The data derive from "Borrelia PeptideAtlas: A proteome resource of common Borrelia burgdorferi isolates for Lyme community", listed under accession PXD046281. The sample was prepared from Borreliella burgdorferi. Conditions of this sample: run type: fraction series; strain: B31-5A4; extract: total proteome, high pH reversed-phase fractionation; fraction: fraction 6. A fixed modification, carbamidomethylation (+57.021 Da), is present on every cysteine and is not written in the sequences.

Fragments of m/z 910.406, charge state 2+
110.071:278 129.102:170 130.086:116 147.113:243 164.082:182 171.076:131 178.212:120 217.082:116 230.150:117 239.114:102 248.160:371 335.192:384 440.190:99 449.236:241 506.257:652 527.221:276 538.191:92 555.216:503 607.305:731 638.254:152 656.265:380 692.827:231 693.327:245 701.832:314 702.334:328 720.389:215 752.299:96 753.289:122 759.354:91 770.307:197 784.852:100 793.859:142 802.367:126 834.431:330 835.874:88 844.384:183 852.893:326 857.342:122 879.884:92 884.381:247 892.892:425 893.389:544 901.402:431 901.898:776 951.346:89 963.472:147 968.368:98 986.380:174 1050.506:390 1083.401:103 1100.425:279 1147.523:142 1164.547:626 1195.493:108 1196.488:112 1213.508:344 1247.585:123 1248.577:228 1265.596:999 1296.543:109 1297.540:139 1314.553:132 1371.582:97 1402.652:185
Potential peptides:
1) N[+0.9840]TSNHTNSENLTGNSTK (99%)
PTMs: deamidation on N1
Chemical formula: C70H114N24O33
Matched intensity: 86%
Cleavages seen: 15 of 16
Order not shown by the fragments: S3-N4
Peak annotations: {"1265.596": "y12", "901.898": "parent-17^2", "607.305": "y6", "506.257": "y5", "1164.547": "y11", "555.216": "b5", "901.402": "parent-18^2", "1050.506": "y10", "335.192": "y3", "656.265": "b6", "248.160": "y2", "1213.508": "b11", "834.431": "y8", "702.334": "y13^2 iso1", "852.893": "y16^2", "701.832": "y13^2", "1100.425": "b10", "110.071": "immonium H", "527.221": "a5", "693.327": "y13-18^2 iso1", "147.113": "y1", "449.236": "y4", "692.827": "y13-18^2", "1248.577": "y12-17", "720.389": "y7", "770.307": "b7", "1402.652": "y13", "844.384": "y16-17^2", "986.380": "b9", "129.102": "y1-18", "638.254": "b6-18", "963.472": "y9", "1147.523": "y11-17", "793.859": "y15-17^2", "1297.540": "b12-17", "1314.553": "b12", "802.367": "y15^2", "1247.585": "y12-18", "857.342": "b8", "230.150": "y2-18", "130.086": "y1-17", "217.082": "b2", "1196.488": "b11-17", "1296.543": "b12-18", "1195.493": "b11-18", "1083.401": "b10-17", "239.114": "internal-HT", "440.190": "internal-TSNH", "968.368": "b9-18", "1371.582": "b13", "752.299": "b7-18", "538.191": "b5-17"}